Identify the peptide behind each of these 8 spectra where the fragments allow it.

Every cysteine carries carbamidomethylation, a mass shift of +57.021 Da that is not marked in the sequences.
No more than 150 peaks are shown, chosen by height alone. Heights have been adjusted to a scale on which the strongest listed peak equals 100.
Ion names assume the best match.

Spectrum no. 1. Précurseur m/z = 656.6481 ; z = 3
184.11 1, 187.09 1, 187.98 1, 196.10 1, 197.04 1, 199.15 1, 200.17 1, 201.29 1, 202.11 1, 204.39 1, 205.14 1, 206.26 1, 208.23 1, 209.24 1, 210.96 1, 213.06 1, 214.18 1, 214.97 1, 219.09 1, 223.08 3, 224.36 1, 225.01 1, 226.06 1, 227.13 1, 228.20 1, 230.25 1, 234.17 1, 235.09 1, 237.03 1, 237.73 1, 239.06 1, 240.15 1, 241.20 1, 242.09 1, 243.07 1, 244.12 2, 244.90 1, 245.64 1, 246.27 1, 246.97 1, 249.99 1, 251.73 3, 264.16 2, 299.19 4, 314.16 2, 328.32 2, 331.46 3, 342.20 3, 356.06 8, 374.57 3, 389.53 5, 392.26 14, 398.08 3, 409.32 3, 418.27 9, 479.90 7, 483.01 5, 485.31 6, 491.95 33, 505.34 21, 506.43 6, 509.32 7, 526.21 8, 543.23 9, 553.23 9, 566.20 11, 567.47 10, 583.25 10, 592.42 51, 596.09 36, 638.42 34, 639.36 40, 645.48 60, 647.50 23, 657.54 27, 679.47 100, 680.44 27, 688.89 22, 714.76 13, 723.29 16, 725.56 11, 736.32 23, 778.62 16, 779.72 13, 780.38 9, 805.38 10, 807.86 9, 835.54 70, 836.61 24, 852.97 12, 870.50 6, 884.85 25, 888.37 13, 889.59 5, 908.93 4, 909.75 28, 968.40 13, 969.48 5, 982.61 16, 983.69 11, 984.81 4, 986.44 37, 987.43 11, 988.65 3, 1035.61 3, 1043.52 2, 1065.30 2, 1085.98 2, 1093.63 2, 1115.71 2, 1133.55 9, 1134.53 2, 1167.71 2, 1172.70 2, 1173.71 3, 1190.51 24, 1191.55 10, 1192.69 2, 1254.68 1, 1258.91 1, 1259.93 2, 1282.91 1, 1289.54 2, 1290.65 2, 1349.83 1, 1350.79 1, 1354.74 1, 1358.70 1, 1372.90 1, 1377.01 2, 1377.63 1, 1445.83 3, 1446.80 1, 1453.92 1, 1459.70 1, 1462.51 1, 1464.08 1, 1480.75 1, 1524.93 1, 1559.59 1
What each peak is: none
Call: unknown

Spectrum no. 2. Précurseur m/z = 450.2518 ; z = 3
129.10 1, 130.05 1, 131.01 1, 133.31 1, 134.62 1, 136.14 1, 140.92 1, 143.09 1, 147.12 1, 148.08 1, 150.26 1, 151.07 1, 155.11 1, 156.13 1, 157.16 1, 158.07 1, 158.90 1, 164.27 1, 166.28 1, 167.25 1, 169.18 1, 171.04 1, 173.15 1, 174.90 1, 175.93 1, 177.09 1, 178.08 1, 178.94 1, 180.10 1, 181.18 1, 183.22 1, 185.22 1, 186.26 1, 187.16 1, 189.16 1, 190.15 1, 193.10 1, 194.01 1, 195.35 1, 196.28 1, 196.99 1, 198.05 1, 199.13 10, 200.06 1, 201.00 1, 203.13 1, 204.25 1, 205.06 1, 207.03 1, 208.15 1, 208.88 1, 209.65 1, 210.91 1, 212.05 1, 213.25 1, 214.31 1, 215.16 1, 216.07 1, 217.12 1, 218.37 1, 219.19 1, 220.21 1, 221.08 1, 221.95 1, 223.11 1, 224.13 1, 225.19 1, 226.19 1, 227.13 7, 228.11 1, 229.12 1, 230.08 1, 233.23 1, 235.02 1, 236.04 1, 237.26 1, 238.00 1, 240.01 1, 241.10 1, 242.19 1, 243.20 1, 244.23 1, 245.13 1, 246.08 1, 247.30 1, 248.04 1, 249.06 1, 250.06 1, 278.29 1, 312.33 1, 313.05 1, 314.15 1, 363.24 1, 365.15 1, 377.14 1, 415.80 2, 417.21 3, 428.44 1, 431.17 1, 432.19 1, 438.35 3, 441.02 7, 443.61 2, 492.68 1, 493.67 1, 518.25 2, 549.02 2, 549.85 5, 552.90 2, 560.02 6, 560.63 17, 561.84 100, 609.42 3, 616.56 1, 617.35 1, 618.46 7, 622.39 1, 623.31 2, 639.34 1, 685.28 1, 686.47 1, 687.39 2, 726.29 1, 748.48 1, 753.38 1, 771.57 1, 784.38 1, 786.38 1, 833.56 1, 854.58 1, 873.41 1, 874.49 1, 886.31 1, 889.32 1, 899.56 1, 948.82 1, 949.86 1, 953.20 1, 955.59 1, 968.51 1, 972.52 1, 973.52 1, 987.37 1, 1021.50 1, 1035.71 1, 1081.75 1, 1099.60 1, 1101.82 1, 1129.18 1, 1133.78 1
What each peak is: 417.21: y7++; 561.84: y10++; 618.46: y11++; 227.13: b2; 552.90: y10-H2O++; 609.42: y11-H2O++; 199.13: a2
Call: LISSDGHEFIVK[Label:2H(4)]
Chance of being right: 90%
Other contenders: none found
Precursor mass error: -0.0 ppm

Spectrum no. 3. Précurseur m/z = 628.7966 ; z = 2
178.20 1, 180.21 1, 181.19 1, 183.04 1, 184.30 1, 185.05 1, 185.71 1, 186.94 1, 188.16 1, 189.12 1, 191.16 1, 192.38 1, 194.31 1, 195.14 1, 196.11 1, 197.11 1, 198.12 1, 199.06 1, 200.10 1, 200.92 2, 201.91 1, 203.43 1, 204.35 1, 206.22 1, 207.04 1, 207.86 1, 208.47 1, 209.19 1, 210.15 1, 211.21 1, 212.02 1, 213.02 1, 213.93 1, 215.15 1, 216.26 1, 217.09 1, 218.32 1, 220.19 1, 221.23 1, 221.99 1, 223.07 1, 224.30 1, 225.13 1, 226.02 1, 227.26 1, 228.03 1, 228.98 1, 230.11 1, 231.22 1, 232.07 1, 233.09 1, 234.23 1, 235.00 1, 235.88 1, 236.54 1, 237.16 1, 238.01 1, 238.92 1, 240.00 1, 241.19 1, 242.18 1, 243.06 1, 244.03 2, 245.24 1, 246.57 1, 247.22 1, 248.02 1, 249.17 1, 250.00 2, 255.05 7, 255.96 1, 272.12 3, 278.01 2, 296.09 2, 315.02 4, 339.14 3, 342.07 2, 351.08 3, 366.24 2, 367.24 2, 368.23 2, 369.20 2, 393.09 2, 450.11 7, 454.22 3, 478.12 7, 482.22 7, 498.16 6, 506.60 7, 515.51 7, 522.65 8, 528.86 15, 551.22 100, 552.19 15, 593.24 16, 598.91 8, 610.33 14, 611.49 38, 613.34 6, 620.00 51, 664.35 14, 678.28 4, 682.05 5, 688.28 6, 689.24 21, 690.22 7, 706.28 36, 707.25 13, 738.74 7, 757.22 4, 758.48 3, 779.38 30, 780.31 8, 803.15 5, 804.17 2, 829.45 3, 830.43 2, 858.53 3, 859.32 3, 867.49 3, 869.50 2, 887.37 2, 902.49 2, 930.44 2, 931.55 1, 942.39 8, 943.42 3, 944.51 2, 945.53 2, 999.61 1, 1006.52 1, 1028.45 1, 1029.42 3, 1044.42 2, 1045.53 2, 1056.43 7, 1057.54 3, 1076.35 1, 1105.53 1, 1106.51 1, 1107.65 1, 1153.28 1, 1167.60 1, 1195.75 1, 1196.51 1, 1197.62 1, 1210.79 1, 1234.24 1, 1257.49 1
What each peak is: 367.24: y3; 454.22: y4; 551.22: y5; 664.35: y6; 779.38: y7; 942.39: y8; 1056.43: y9; 528.86: y9++; 315.02: b3; 478.12: b4; 706.28: b6; 278.01: y2-H2O; 688.28: b6-H2O; 689.24: b6-NH3; 450.11: a4; 678.28: a6; 593.24: b5 or y10++; 620.00: parent-H2O++; 552.19: y5 13C; 690.22: b6-NH3 13C; 707.25: b6 13C; 780.31: y7 13C; 1057.54: y9 13C
Call: AENYDIPSADR[Label:13C(6)]
Chance of being right: 99%
Other contenders: none found
Precursor mass error: +0.8 ppm

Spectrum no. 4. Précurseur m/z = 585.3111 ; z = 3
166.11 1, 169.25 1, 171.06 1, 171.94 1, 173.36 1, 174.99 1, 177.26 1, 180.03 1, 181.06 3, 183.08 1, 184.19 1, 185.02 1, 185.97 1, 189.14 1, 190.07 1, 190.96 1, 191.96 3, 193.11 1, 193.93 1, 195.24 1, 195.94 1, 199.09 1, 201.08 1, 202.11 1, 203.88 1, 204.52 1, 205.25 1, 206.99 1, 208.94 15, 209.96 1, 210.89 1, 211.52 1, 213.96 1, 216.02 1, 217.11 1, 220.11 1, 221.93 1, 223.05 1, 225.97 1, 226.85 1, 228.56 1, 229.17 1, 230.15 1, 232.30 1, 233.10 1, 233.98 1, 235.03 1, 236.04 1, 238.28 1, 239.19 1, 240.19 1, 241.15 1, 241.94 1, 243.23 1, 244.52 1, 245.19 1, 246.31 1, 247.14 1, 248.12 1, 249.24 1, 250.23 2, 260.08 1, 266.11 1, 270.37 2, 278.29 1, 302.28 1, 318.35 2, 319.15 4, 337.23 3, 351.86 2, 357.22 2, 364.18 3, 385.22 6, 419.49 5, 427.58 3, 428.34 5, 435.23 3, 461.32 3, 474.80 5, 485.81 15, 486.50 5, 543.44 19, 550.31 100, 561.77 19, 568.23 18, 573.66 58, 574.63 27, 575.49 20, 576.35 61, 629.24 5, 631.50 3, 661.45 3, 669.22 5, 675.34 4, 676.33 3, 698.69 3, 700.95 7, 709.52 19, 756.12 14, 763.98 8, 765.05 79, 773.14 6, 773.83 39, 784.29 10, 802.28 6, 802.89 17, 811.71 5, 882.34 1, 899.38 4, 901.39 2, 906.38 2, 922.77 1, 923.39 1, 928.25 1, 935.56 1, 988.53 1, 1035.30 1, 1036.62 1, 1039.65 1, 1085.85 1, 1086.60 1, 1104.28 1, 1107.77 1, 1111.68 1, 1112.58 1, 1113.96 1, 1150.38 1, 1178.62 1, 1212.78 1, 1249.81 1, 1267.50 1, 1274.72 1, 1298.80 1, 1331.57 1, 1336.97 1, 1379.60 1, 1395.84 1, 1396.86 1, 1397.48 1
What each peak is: 428.34: y7++; 485.81: y8++; 543.44: y9++; 629.24: y11++; 709.52: y12++; 773.83: y13++; 561.77: y14+++; 208.94: b2; 337.23: b3; 669.22: b6; 784.29: b7; 899.38: b8; 802.89: b14++; 419.49: y7-H2O++; 319.15: b3-H2O; 181.06: a2
Call: AHQCGDDDK[Label:2H(4)]TR[Label:13C(6)]PLVK[Label:2H(4)]
Chance of being right: 99%
Other contenders: none found
Precursor mass error: -0.5 ppm

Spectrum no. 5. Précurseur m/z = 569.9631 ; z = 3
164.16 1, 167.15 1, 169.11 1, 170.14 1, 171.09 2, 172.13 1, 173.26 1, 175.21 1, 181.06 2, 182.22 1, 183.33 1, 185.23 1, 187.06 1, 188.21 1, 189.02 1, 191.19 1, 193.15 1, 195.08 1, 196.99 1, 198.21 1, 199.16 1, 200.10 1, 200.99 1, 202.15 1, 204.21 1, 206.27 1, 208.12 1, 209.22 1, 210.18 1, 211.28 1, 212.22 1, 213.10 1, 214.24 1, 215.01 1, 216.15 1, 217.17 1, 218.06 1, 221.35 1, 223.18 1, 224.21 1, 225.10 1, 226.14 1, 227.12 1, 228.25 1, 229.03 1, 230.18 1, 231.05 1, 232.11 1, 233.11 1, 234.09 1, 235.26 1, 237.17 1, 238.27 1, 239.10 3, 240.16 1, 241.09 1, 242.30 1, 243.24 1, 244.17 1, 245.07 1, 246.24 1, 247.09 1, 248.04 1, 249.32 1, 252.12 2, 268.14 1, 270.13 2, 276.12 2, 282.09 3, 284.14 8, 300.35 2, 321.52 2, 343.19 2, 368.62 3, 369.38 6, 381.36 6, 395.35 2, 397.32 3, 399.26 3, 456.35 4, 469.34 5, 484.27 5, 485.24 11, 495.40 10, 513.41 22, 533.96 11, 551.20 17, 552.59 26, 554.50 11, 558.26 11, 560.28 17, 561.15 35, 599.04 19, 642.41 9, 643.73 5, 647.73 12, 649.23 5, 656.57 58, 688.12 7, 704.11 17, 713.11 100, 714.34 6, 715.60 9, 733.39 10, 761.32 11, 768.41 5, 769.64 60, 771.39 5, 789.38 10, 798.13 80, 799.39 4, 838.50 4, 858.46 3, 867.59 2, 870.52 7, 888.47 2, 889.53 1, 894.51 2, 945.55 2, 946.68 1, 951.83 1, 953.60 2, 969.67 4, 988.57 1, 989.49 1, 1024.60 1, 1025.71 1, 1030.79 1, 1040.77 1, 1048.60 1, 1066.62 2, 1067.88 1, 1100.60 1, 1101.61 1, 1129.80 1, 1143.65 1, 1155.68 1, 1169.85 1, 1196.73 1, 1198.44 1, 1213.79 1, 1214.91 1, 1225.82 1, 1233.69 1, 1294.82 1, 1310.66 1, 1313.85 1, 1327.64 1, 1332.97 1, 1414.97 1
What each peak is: 282.09: y2; 381.36: y3; 495.40: y4; 642.41: y5; 771.39: y6; 858.46: y7; 945.55: y8; 599.04: y10++; 656.57: y11++; 713.11: y12++; 769.64: y13++; 513.41: y13+++; 798.13: y14++; 284.14: b3; 397.32: b4; 469.34: b9++; 533.96: b10++; 704.11: y12-H2O++; 369.38: a4; 484.27: a5; 647.73: y11-H2O++ or y11-NH3++; 789.38: y14-NH3++ or y14-H2O++; 946.68: y8 13C
Call: LGLLDNHSSEFNVTR[Label:13C(6)]
Chance of being right: 99%
Other contenders: none found
Precursor mass error: -0.5 ppm

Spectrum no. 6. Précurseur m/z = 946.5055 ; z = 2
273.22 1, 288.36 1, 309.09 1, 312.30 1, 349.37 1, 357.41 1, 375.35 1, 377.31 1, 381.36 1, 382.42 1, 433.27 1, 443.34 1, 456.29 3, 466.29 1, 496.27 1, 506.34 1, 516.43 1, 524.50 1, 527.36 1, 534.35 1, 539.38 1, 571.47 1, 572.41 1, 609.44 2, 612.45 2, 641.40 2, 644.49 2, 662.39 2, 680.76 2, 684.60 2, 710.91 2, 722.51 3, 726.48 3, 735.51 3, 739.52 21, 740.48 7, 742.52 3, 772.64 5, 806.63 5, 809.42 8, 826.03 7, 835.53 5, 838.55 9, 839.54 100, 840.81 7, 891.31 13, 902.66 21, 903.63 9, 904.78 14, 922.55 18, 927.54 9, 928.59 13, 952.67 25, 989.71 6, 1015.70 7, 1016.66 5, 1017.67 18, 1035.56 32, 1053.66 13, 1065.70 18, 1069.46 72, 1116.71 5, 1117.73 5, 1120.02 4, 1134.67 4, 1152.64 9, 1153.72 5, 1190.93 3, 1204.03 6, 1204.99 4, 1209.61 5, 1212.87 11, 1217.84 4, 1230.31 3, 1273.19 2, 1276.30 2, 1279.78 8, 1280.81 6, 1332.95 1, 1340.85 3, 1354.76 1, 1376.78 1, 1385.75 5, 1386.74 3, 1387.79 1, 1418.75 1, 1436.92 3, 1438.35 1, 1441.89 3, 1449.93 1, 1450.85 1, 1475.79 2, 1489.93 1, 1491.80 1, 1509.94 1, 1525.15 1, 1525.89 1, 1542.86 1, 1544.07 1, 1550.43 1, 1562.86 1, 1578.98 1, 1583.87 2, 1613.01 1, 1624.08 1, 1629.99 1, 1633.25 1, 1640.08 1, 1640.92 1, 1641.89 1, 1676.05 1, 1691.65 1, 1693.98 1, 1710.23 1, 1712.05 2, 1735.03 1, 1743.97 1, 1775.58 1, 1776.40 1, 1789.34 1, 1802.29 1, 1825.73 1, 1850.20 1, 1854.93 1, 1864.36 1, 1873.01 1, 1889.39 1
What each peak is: 456.29: y4; 742.52: y7; 839.54: y8; 952.67: y9; 1065.70: y10; 1212.87: y11; 1340.85: y12; 1441.89: y13; 1053.66: b9; 1436.92: b13; 1583.87: b14; 1712.05: b16; 662.39: b6-H2O; 809.42: b7-H2O; 922.55: b8-H2O; 1035.56: b9-H2O
Call: TVSYTQFLLPTNAFGAR[Label:13C(6)]
Chance of being right: 99%
Other contenders: none found
Precursor mass error: +1.5 ppm

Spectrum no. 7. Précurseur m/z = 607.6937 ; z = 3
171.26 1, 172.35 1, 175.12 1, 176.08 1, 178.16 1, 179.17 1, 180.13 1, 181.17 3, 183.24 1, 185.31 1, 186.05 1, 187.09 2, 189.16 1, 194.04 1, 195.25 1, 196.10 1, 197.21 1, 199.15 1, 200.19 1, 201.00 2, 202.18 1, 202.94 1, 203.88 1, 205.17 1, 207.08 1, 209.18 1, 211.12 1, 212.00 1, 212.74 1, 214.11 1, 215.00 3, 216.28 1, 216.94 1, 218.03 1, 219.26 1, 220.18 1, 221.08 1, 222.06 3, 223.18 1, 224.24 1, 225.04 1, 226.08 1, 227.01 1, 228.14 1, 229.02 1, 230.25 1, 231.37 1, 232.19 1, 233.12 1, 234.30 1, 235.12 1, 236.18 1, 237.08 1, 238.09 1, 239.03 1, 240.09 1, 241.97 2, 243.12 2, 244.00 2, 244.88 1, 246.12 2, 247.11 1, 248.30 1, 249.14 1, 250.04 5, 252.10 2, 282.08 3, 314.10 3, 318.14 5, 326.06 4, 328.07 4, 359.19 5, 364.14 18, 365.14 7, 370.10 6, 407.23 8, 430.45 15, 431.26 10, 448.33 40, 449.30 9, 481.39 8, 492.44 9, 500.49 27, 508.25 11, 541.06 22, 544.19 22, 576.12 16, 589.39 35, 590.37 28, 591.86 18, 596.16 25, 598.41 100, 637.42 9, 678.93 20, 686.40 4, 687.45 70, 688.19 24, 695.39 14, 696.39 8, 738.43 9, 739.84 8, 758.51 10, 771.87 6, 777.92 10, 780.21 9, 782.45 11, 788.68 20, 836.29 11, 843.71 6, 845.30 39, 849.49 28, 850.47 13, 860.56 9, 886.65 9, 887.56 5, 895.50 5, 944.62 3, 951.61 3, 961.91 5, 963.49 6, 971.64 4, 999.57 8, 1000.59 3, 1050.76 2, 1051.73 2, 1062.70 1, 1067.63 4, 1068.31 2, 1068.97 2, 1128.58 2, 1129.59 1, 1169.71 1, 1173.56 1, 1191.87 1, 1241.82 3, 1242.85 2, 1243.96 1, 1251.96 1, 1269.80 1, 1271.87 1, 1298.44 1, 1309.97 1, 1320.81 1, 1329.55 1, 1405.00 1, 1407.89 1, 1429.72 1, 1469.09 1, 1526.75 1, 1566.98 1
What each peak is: 250.04: y2; 448.33: y4; 282.08: y5++; 788.68: y14++; 845.30: y15++; 246.12: b2; 687.45: b12++; 481.39: y9++ or b8++; 777.92: b14-NH3++ or b14-H2O++; 836.29: b15++ or y15-H2O++; 860.56: b7 or y8; 449.30: y4 13C
Call: K[Label:2H(4)]LER[Label:13C(6)]PPETPTVDPTVK[Label:2H(4)]
Chance of being right: 99%
Other contenders: none found
Precursor mass error: +0.1 ppm

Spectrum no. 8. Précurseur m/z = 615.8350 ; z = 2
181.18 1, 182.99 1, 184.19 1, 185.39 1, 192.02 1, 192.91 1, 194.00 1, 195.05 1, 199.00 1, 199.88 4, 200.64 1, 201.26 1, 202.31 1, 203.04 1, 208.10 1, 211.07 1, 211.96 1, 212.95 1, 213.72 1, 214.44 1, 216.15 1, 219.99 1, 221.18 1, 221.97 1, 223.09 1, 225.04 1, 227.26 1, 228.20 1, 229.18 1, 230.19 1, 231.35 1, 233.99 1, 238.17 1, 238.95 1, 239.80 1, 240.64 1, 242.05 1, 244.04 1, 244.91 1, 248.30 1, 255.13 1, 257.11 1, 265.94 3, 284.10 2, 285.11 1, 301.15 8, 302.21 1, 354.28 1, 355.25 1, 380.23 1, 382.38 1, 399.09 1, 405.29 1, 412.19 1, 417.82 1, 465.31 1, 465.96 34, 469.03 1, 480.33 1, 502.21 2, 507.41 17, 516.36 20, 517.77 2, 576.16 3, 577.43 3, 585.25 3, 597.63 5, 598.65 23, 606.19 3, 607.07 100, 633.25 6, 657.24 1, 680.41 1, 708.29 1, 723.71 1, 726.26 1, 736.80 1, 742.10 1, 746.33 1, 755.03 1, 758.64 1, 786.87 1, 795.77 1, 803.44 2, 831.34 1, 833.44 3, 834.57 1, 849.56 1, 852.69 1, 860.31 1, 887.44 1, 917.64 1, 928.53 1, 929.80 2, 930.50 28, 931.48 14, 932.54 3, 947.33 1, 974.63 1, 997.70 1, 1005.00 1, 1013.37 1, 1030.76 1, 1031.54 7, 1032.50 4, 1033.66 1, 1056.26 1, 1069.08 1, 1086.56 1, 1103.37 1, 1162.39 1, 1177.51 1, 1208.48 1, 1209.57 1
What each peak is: 833.44: y9; 930.50: y10; 465.96: y10++; 1031.54: y11; 516.36: y11++; 301.15: b3; 507.41: y11-H2O++; 607.07: parent-H2O++; 834.57: y9 13C; 931.48: y10 13C; 1032.50: y11 13C
Call: AQTPPGPSLSGSK[Label:2H(4)]
Chance of being right: 75%
Other contenders: other - 25%

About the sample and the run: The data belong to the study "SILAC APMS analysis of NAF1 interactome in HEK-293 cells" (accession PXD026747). Sample origin: Homo sapiens. Protease used: trypsin. The experiment used LTQ Orbitrap Elite as its mass spectrometer. Fragment tolerance: 0.5 m/z.